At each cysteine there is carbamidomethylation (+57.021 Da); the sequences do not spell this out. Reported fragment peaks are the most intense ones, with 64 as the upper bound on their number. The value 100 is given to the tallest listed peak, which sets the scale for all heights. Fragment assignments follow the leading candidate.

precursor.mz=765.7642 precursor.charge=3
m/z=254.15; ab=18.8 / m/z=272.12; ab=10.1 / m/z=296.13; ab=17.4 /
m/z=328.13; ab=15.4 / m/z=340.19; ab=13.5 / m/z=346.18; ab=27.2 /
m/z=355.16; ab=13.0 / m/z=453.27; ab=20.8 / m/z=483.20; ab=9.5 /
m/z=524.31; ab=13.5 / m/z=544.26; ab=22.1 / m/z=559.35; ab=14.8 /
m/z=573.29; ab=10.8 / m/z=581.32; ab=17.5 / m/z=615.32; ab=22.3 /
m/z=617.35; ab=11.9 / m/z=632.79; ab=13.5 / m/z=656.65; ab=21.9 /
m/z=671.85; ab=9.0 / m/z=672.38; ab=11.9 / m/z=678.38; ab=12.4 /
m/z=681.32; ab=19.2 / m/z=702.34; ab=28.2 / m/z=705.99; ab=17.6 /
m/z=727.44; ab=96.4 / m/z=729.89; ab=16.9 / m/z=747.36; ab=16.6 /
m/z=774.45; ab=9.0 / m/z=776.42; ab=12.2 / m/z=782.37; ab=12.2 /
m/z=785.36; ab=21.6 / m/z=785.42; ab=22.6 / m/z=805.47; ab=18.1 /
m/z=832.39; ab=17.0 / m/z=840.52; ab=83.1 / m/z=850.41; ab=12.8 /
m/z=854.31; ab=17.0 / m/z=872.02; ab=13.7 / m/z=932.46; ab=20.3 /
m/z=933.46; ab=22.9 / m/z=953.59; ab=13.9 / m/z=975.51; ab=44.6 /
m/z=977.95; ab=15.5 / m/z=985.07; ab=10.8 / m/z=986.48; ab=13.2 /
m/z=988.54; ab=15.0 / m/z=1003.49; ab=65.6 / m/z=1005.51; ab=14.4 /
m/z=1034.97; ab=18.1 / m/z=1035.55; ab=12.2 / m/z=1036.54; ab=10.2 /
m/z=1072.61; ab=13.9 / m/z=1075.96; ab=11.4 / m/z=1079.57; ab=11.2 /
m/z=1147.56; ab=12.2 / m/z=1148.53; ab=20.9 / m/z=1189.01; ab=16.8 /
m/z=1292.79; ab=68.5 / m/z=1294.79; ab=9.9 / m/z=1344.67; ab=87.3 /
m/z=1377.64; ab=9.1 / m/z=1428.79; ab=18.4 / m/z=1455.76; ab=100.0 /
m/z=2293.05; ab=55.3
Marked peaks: y(6) at 727.44, y(7) +L at 840.52, y(8) +I at 953.59, y(11) +PEL at 1292.79, y(17)^2 at 985.07, b(9) at 932.46, b(10) +A at 1003.49, b(13)^2 +PEL at 671.85, b(14) +I at 1455.76, b(10)-17 at 986.48, b(15)-17^2 at 776.42, int PEL at 340.19, int PEQ at 355.16, b(9) iso1 at 933.46
Hits: {"GPGDNLHQLAPELILPEQIIK": "very likely"}
Precursor mass error: +3.2 ppm
Matched intensity: 37%
Taxon: Mus musculus
Precursor neutral mass: 2294.271 Da
Order not fixed by the main ion series: G1-D4, N5-L9, P11-L13, P16-K21

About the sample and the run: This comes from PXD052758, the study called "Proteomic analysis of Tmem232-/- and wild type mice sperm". Source species: Mus musculus. Sample details: material: sperm from caudal epididymis; time: 8 weeks old; multiplexed genotypes: Tmem232 knockout and wild type. Proteins were cut into peptides with trypsin. The data come from timsTOF Pro. Where isotope peaks gave a fragment's charge, it was converted to its singly charged m/z.